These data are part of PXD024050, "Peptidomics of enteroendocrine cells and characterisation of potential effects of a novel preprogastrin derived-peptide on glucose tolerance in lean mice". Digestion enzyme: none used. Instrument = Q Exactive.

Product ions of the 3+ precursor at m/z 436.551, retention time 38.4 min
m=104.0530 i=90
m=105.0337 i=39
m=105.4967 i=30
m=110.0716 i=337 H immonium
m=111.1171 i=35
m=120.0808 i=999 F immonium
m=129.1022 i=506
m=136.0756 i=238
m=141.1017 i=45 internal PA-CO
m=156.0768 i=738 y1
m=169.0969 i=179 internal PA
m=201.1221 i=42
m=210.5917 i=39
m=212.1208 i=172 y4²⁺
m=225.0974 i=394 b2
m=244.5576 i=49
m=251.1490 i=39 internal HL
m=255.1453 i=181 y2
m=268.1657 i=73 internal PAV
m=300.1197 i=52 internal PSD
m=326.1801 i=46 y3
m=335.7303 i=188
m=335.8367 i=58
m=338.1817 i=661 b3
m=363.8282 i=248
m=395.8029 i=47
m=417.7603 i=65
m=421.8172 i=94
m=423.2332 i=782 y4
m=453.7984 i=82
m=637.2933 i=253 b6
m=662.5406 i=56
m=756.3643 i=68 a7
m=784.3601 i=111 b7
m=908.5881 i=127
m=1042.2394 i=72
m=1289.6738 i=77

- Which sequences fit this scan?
  SHLPSDFTPAVH
ID confidence: 99%

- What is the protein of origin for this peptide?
  Hemoglobin subunit alpha (HBA, P01966, Bos taurus), residues 112 to 123.

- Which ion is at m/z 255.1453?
  The ion observed at m/z 255.1453 is y2. It represents the last 2 residues (VH), charge 1+.